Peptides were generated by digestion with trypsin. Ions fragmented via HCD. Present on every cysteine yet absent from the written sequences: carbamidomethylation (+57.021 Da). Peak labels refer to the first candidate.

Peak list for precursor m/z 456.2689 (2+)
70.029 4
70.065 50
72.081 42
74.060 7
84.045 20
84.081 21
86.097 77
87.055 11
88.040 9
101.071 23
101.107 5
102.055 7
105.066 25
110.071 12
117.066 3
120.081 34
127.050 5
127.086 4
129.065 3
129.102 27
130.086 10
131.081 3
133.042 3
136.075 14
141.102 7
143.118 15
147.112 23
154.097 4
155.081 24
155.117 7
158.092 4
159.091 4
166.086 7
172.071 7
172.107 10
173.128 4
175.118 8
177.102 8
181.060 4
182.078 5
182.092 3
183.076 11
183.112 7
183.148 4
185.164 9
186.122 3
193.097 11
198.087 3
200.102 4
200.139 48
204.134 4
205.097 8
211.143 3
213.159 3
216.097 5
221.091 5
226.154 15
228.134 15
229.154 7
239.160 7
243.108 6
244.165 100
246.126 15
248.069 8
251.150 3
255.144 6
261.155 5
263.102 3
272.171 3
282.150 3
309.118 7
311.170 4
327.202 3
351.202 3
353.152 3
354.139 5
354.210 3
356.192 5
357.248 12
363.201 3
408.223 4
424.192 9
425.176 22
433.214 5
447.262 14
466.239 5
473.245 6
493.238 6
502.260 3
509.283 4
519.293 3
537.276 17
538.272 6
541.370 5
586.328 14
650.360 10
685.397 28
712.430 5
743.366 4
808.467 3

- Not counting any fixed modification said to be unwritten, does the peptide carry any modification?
  The answer is no.

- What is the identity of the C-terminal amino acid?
  Residue: lysine (K).

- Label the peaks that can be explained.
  {"y1": 147.112, "y2": 244.165, "y3": 357.248, "y5": 541.370, "y7": 712.430, "b2": 200.102, "y1-H2O": 129.102, "y1-NH3": 130.086, "y2-H2O": 226.154, "b2-H2O": 182.092, "b2-NH3": 183.076, "b4-H2O": 353.152, "b4-NH3": 354.139, "b5-H2O": 424.192, "b5-NH3": 425.176, "b6-H2O": 537.276, "b7-H2O": 650.360, "a1": 101.071, "a2": 172.107, "p-H2O^2+": 447.262, "AGN internal": 243.108, "GNAL internal": 356.192, "immonium P": 70.065, "immonium Q-NH3": 84.045, "immonium K-NH3": 84.081, "immonium L/I": 86.097, "immonium N": 87.055, "immonium K": 101.107}

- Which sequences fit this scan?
  QAGNALLPK (very strong, 99%)

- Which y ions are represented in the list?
  y1, y2, y3, y5 and y7.